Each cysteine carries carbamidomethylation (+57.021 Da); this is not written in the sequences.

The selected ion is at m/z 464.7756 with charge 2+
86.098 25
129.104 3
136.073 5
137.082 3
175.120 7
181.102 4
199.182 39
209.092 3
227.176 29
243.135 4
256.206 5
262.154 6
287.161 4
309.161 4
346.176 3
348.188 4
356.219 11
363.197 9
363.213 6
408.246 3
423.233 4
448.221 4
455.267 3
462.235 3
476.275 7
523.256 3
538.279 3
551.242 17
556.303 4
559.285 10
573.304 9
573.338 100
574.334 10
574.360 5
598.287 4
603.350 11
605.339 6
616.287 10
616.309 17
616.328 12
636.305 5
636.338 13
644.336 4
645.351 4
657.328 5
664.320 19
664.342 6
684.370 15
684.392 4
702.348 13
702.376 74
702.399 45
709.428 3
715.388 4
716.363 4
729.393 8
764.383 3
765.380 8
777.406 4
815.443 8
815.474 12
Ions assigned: 175.120 y(1), 262.154 y(2), 363.197 y(3), 476.275 y(4), 573.338 y(5), 702.376 y(6), 815.474 y(7), 227.176 b(2), 356.219 b(3), 346.176 y(3)-NH3, 556.303 y(5)-NH3, 684.370 y(6)-H2O, 199.182 a(2), 243.135 internal IE, 86.098 Imm-L/I
Suggested sequence: IIEPLTSR, 99%
Elemental formula: C41H73N11O13 | Monoisotopic mass: 927.5389 Da | Intensity explained: 51% | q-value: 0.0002 | Organism: Homo sapiens | Precursor neutral mass: 927.537 Da | Order taken from the database: none

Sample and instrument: Taxon: Homo sapiens. Sample conditions: material: induced pluripotent stem cells; strain: 32R1-P32. Protein cleavage by trypsin. Data were collected on TripleTOF 5600.